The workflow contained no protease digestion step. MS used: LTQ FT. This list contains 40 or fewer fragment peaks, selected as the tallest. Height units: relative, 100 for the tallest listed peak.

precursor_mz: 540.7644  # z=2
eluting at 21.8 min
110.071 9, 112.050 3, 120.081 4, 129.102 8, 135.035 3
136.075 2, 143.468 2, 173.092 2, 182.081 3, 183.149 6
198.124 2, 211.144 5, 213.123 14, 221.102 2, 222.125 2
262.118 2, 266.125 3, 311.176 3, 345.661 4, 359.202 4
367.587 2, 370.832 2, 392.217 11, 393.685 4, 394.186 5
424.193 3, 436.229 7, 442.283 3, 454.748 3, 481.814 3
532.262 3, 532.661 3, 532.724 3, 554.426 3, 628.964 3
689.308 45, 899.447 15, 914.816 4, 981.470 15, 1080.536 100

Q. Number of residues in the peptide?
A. The peptide is 9 residues long.

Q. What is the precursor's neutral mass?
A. It comes to 1079.514 Da, via (m/z − 1.00728) × 2.

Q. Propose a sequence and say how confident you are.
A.
1. HQASHQPLY, firm

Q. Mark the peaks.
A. b6 at 689.308 | b8 at 899.447 | y3 at 392.217 | imm(H) at 110.071 | b7 2+ at 393.685 | b2 at 266.125 | y1 at 182.081 | b4 at 424.193 | imm(Y) at 136.075

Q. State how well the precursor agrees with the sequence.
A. The error is -0.6 ppm relative to the theoretical m/z of 540.7647.